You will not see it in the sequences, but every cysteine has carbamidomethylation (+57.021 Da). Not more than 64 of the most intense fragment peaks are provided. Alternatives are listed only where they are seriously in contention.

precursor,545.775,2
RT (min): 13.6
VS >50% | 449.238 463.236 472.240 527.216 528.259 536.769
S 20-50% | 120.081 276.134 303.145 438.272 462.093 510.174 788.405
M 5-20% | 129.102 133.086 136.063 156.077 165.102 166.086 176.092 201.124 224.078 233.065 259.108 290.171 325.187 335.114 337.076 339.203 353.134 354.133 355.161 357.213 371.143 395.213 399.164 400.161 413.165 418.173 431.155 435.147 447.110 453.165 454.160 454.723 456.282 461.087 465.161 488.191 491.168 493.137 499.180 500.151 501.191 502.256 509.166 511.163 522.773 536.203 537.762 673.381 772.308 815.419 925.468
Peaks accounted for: 463.236 b7(2+) | 536.769 parent-H2O(2+) | 472.240 y7(2+) | 788.405 b6 | 120.081 imm F | 303.145 y2 | 276.134 b2 | 815.419 y6 | 166.086 y1 | 925.468 b7 | 673.381 b5 | 400.161 y3-H2O | 259.108 b2-NH3 | 454.723 b7-NH3(2+) | 418.173 y3
Top candidate: FQQRLDHF
Assignment confidence: 99%
PTMs: none | Formula: C50H71N15O13 | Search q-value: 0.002 | Protein: Dipeptidyl peptidase 2 (DPP7, Q9UHL4) | Taxon: Homo sapiens | Precursor neutral mass: 1089.535 Da

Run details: The specimen is from Homo sapiens. Conditions of this sample: strain: A375; material: melanoma cells; extract: MHC class I immunopeptides (mild acid elution); method: Orbitrap Astral, data dependent acquisition. Proteolytic digestion was not part of the sample preparation. MS2 fragmentation method: HCD.